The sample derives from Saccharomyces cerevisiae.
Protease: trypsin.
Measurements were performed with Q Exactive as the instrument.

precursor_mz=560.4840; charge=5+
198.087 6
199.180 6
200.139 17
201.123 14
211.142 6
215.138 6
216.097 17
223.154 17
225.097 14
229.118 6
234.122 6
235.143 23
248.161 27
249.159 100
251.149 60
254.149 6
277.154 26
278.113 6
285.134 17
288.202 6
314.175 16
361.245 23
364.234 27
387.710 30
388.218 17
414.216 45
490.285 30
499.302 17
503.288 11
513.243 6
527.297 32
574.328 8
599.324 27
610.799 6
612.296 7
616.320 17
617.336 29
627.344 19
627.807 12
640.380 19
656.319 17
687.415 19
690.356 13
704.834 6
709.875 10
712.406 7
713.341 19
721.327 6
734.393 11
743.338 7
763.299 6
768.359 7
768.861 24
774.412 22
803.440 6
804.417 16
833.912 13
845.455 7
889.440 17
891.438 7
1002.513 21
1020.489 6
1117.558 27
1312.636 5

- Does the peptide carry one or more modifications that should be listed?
  No, none to report.

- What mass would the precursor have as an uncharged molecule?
  By the relation M = (m/z − 1.00728) × 5, M is 2797.384 Da.

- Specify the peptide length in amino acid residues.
  Residues: 23.

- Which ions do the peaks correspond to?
  internal NT-H2O at 198.09, internal DL-CO at 201.12, internal LT at 215.14, internal NT at 216.10, internal LH-CO at 223.15, internal DL at 229.12, y2 at 248.16, a2 at 249.16, internal LH at 251.15, b2 at 277.15, internal YN at 278.11, internal FH at 285.13, y5++ at 314.18, y3 at 361.25, internal LHL at 364.23, y6++ at 387.71, internal YLH at 414.22, y4 at 490.29, a4 at 499.30, internal LDFH at 513.24, b4 at 527.30, y5 at 627.34, y10++ at 627.81, b5 at 640.38, y11++ at 656.32, y12++ at 713.34, y13-H2O++ at 768.36, y13-NH3++ at 768.86, y6 at 774.41, b6 at 803.44, y14++ at 833.91, y7 at 889.44, y9 at 1117.56

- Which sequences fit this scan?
  * LYLHLYNTNLQNGHDLDFHELTK	99%

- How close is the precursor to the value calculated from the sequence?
  The m/z calculates to 560.4838, so the error is +0.4 ppm.

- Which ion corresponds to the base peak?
  Peak at m/z 249.159, assigned a2: the first 2 residues (LY), charge 1+, minus CO.

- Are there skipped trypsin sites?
  Missed cleavages: none.